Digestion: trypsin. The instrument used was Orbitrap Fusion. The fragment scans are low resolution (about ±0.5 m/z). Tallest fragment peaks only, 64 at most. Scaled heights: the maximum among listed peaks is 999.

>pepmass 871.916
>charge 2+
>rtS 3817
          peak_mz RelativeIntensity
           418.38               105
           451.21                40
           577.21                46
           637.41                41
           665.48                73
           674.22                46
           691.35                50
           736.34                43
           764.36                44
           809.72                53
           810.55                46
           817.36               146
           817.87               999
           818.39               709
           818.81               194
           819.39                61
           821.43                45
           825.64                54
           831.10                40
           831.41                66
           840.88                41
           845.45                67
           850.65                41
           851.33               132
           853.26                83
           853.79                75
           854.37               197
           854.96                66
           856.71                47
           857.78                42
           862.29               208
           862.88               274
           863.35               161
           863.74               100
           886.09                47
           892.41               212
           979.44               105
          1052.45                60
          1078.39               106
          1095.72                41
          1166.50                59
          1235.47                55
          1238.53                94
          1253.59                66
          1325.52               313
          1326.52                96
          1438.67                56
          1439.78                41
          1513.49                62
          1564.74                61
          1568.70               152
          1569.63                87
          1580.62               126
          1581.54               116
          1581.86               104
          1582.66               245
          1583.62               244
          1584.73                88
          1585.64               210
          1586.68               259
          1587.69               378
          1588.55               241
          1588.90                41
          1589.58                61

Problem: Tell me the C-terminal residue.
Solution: Arginine, written R.

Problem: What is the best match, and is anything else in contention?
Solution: {"(+304.21)-LSC(+57.02)VQC(+57.02)NSWER": 0.99}

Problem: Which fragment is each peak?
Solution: 418.38: b1+ | 577.21: y4+ | 637.41: a3+ | 665.48: b3+ | 674.22: y5-NH3+ | 691.35: y5+ | 736.34: a4+ | 764.36: b4+ | 851.33: y6+ | 862.88: p-H2O++ | 892.41: b5+ | 979.44: y7+ | 1052.45: b6+ | 1078.39: y8+ | 1166.50: b7+ | 1235.47: b8-H2O+ | 1238.53: y9+ | 1253.59: b8+ | 1325.52: y10+ | 1326.52: y10+ iso1 | 1568.70: b10+ | 1569.63: b10+ iso1

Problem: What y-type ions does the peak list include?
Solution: y4, y5, y6, y7, y8, y9 and y10.

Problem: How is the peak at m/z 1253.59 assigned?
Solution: The peak at m/z 1253.59 is b8+: the first 8 residues (LSCVQCNS), charge 1+.